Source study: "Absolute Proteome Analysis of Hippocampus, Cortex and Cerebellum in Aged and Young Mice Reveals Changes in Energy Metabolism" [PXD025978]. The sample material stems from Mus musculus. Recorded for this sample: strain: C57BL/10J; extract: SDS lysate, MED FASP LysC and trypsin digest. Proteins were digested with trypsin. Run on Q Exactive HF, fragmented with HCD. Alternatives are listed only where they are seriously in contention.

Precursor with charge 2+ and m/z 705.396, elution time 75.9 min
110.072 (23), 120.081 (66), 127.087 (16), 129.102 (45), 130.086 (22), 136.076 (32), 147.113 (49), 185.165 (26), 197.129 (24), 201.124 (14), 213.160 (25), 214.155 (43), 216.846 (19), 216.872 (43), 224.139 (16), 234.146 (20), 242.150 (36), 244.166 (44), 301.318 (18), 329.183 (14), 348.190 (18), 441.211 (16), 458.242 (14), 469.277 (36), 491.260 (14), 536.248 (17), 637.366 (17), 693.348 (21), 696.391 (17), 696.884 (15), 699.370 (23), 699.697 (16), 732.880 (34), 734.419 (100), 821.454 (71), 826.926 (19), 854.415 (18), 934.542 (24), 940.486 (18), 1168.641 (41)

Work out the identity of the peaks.
147.113	y1
244.166	y2
469.277	y4
637.366	y6
734.419	y7
821.454	y8
934.542	y9
1168.641	y11
242.150	b2
329.183	b3
129.102	y1-18
130.086	y1-17
224.139	b2-18
458.242	b4-18
214.155	a2
696.391	precursor-18^2+
696.884	precursor-17^2+
201.124	int(LS)
348.190	int(LSF)
491.260	int(PPAPQ)
120.081	F immonium

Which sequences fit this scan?
QLSFISPPAPQPK (near certain)

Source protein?
U4/U6 small nuclear ribonucleoprotein Prp3 (Prpf3, Q922U1), residues 159 to 171.

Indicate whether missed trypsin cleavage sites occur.
None were missed.

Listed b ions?
b2 and b3.